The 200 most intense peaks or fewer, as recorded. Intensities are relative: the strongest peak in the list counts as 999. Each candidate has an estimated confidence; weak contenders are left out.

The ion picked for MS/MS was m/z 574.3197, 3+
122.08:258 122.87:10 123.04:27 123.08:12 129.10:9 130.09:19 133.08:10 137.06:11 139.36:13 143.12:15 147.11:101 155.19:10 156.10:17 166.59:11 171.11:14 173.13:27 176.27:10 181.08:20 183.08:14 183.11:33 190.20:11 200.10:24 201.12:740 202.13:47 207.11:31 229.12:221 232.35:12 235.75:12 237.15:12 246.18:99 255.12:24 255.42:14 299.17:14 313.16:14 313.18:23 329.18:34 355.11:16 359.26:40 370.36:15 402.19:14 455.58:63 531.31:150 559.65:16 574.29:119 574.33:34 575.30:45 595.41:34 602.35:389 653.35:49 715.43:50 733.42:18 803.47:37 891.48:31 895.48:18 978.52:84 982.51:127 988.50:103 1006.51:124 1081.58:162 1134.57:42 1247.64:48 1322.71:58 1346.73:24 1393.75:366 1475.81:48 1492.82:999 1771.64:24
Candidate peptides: unknown

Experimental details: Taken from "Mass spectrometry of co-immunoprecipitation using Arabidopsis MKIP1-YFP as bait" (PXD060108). Material from Arabidopsis thaliana was analysed. Recorded for this sample: strain: Col-0; extract: anti-YFP co-immunoprecipitate. Digestion: trypsin. Instrument = Q Exactive. These are deconvoluted peaks, so an ion of higher charge, the precursor included, can appear at its 1+ m/z.